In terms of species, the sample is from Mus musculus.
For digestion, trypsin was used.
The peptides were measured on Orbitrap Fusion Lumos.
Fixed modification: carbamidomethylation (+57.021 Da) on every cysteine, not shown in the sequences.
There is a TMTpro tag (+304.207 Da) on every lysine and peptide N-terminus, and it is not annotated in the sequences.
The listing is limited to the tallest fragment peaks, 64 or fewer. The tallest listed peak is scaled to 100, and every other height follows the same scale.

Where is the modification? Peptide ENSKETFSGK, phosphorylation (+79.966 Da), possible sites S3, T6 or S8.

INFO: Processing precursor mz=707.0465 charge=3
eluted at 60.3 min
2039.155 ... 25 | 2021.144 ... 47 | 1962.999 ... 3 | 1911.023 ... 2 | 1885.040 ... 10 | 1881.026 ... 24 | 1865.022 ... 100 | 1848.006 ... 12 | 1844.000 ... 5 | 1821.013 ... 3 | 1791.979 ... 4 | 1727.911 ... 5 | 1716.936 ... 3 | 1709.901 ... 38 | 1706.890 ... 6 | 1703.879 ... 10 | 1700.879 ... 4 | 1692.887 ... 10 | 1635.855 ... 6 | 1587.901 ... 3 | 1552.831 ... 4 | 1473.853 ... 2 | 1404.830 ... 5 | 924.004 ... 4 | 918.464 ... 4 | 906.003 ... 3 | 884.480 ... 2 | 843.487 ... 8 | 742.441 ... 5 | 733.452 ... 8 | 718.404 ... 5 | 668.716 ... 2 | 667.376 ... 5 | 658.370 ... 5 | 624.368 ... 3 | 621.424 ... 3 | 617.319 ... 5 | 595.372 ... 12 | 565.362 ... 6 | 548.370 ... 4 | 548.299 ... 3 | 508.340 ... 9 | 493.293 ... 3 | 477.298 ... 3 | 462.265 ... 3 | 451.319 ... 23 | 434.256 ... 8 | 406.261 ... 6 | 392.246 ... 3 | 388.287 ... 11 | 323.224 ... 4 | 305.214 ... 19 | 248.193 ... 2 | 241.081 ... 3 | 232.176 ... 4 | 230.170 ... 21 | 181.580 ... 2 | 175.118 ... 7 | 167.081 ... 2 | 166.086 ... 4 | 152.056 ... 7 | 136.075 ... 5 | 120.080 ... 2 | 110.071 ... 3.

It sits on S3: ENS[Phospho]KETFSGK. y5 at 843.487 and y7 at 1404.830 can be matched with the modification on S3, but not with it on T6. y3 at 595.372, y4 at 742.441 and y5 at 843.487: consistent with S3, not with S8.

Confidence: confident
What each peak is: 451.319 (y1); 305.214 (cleaved tag); 595.372 (y3); 508.340 (y2); 434.256 (b1); 843.487 (y5); 406.261 (a1); 742.441 (y4); 617.319 (b3-H3PO4); 1404.830 (y7); 548.299 (b2); 1587.901 (y9-H3PO4); 1473.853 (y8-H3PO4); 120.080 (imm(F))